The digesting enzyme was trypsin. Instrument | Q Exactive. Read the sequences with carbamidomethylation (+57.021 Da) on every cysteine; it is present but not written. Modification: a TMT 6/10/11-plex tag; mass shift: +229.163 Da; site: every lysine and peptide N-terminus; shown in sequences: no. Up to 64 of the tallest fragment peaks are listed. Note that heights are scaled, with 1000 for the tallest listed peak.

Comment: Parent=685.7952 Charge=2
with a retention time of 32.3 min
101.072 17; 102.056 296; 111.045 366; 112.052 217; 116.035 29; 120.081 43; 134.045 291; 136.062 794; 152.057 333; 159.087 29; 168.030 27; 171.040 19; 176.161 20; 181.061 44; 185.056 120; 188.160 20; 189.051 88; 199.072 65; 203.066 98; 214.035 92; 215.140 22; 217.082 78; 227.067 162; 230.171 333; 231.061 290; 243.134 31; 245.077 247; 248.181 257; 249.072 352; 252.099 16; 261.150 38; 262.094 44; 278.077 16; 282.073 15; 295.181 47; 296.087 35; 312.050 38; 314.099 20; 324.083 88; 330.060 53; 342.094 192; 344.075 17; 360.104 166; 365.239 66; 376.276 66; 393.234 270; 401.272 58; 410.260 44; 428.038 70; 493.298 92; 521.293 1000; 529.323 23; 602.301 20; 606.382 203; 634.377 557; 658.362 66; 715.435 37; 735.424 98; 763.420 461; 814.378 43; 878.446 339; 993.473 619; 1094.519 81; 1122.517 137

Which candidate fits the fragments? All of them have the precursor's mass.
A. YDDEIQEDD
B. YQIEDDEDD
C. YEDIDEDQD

YQIEDDEDD, labeled B. Count the b and y ions that match: 5 for A, 9 for B and 2 for C.

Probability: 99%
What each peak is: 101.07 = immonium Q, 102.06 = immonium E, 116.04 = y1-H2O, 134.05 = y1, 215.14 = int(IE-CO), 217.08 = int(ED-CO), 227.07 = int(ED-H2O), 230.17 = tag ion, 231.06 = y2-H2O, 243.13 = int(IE), 245.08 = int(ED), 249.07 = y2, 360.10 = y3-H2O, 365.24 = a1, 393.23 = b1, 493.30 = a2, 521.29 = b2, 606.38 = a3, 634.38 = b3, 735.42 = a4, 763.42 = b4, 878.45 = b5, 993.47 = b6, 1094.52 = a7, 1122.52 = b7